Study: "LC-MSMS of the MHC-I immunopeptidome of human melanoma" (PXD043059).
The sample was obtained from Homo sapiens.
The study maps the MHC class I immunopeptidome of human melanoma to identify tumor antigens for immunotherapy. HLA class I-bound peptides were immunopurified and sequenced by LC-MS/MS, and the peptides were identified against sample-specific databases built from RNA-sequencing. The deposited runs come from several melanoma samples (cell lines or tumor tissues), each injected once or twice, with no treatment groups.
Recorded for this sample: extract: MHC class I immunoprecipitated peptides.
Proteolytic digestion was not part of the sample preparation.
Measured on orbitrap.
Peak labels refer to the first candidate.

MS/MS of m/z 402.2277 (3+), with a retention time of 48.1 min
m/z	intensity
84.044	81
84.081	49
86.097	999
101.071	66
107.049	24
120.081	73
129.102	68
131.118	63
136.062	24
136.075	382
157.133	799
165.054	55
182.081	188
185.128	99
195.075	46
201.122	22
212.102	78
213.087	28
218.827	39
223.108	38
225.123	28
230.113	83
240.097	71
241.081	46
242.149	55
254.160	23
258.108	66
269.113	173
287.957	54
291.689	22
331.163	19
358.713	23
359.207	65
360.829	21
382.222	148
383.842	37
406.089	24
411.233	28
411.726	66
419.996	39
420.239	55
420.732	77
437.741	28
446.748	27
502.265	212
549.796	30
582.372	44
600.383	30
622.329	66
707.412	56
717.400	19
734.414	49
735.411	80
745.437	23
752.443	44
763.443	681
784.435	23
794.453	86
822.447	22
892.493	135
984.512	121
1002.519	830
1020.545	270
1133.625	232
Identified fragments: 182.081 (y1 +Y); 269.113 (y2 +S); 763.443 (y6); 382.222 (y6++); 892.493 (y7 +E); 446.748 (y7++); 1020.545 (y8 +Q); 1133.625 (y9 +L); 185.128 (b2 +AL); 745.437 (y6-H2O); 437.741 (y7-H2O++); 502.265 (y8-NH3++); 157.133 (a2); 201.122 (LS internal); 230.113 (QE-CO internal); 240.097 (QE-H2O internal); 242.149 (LQ internal); 254.160 (PR internal); 258.108 (QE internal); 582.372 (PRKLS internal); 84.044 (imm E-H2O); 84.081 (imm K-NH3); 86.097 (imm L/I); 101.071 (imm Q); 136.075 (imm Y)
Best match: ALQEPRKLSY (99%)
PTMs: none
Share of listed intensity explained: 66%
Protein match: La-related protein 4 (LARP4, Q71RC2)
Location: 610-619
Order not shown by the fragments: P5-L8